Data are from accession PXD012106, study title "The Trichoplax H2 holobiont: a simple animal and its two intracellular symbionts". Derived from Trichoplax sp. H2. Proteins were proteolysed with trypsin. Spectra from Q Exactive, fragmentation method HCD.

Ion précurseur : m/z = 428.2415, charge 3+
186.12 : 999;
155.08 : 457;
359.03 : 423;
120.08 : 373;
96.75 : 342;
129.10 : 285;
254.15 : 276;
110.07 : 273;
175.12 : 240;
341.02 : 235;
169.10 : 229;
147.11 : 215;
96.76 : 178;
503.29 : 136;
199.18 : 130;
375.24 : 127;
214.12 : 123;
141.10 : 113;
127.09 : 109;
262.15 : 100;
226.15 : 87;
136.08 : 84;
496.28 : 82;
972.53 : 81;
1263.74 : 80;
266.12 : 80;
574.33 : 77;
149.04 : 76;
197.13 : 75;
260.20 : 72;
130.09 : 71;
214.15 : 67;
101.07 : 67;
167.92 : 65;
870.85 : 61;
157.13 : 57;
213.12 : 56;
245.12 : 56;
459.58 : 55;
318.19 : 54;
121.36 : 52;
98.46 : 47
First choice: NVPGVELAQISR (confidence 99%)
PTMs: none | Elemental formula: C55H95N17O18 | Calculated monoisotopic mass: 1281.7041 Da | Precursor mass error: -1.1 ppm | Intensity explained: 33% | Cleavages seen: 6 of 11 | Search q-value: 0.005 | Protein match: Large ribosomal subunit protein uL4 C-terminal domain-containing protein (TRIADDRAFT_63312, B3RZ62) | Protein positions: 200-211
Fragment assignments: a2 (186.12); int(VPG) (254.15); y1 (175.12); y4 (503.29); y3 (375.24); b2 (214.12); y2 (262.15); int(PGVEL) (496.28); y5 (574.33); imm(Q) (101.07); y2-NH3 (245.12)